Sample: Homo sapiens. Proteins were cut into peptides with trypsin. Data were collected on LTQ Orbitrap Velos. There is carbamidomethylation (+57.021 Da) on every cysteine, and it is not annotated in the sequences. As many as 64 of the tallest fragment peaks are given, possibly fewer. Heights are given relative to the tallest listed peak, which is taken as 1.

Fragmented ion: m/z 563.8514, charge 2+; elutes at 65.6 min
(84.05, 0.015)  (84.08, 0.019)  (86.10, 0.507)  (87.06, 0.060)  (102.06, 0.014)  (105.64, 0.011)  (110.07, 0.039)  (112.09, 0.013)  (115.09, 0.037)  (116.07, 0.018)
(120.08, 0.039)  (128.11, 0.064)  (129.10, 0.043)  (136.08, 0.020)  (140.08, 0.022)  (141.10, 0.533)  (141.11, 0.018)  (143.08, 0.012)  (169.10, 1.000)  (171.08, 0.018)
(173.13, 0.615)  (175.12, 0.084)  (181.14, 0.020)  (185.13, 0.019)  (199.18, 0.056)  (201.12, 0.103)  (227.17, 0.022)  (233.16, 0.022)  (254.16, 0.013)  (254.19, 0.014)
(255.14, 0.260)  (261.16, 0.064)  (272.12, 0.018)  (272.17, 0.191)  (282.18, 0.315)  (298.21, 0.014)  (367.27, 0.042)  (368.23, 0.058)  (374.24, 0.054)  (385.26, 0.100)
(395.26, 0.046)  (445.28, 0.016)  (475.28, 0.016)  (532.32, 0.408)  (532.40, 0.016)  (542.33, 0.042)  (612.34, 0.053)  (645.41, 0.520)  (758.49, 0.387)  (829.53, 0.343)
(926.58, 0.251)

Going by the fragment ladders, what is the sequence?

Precursor m/z 563.8514, charge 2+, neutral mass 1125.688 Da.

y series read C-terminus first; origin at water plus a proton (19.018):
y1 175.12: +156.10 = R
y2 272.17: +97.05 = P
y3 385.26: +113.09 = L/I
y4 532.32: +147.06 = F
y5 645.41: +113.09 = L/I
y6 758.49: +113.08 = L/I
y7 829.53: +71.04 = A
y8 926.58: +97.05 = P
Delta (MH+ - last y): 200.12 = maybe L/I + S, or T + V; order not shown

Together the steps give [gap 200.12]PALLFLPR, with each open stretch written as its mass. I and L are not distinguished.

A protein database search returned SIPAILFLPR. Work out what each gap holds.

Gap 200.12 -> SI (200.116)
Peptide mass: 1125.691 Da (calculated).

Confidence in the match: 0.99
Marked peaks: imm L/I = 86.10, imm R-NH3 = 112.09, imm F = 120.08, internal-PA-CO = 141.10, internal-PA = 169.10, a2 = 173.13, y1 = 175.12, internal-AI = 185.13, internal-IL-CO = 199.18, b2 = 201.12, internal-IL = 227.17, internal-LF-CO = 233.16, y2-H2O = 254.16, y2-NH3 = 255.14, internal-LF = 261.16, y2 = 272.17, internal-IPA = 282.18, internal-AIL = 298.21, y3-NH3 = 368.23, internal-ILF = 374.24, y3 = 385.26, internal-IPAI = 395.26, internal-AILF = 445.28, y4 = 532.32, internal-PAILF = 542.33, y5 = 645.41, y6 = 758.49, y7 = 829.53, y8 = 926.58